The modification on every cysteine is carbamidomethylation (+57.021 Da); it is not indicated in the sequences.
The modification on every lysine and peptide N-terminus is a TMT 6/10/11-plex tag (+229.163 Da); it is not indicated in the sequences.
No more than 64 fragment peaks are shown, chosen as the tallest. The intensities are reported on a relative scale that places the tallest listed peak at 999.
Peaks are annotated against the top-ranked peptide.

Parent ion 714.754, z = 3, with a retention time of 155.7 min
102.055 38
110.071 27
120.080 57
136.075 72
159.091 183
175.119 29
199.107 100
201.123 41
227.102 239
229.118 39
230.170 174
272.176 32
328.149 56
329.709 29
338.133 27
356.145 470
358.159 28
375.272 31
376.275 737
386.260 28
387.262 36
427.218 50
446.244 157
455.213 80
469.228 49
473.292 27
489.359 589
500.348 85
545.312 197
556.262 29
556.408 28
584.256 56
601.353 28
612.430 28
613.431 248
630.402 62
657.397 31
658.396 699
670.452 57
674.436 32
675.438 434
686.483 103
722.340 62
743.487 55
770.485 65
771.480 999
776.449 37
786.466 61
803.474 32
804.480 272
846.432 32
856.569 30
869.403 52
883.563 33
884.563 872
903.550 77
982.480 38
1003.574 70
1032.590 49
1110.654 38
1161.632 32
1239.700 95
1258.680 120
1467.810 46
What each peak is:
y1 +K: 376.28
y2 +I: 489.36
y3 +W: 675.44
y4 +E: 804.48
y5 +V: 903.55
y6 +E: 1032.59
y7 +E: 1161.63
y8 +P: 1258.68
b2 +TD: 446.24
b3 +V: 545.31
b4 +L: 658.40
b5 +I: 771.48
b6 +L: 884.56
b8 +PE: 1110.65
b9 +E: 1239.70
b11 +VE: 1467.81
y3-NH3++: 329.71
y4-H2O: 786.47
a4: 630.40
a5: 743.49
a6: 856.57
PE-CO internal: 199.11
EV-CO internal: 201.12
PE internal: 227.10
EV internal: 229.12
PEE-H2O internal: 338.13
PEE internal: 356.15
EEV internal: 358.16
PEEV internal: 455.21
LPEE internal: 469.23
PEEVE internal: 584.26
immonium E: 102.06
immonium W: 159.09
cleaved tag: 230.17
Sequence: TDVLILPEEVEWIK
Assignment confidence: 99%
Competing matches: none in contention
PTMs: only the fixed ones | Formula: C95[13C]8H166N18[15N]2O28 | Calculated mass: 2141.2390 Da | Intensity explained: 82% | Bonds covered: 12 of 13 | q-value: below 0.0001 | Source protein: Aminopeptidase (ERAP1, A0ABI7WVQ6) | Order not shown by the fragments: T1-D2

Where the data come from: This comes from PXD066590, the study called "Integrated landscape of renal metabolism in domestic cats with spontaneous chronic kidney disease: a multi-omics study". Sample organism: Felis catus. Sample details: material: kidney cortex. Peptides were generated by digestion with trypsin. Run on Orbitrap Fusion Lumos.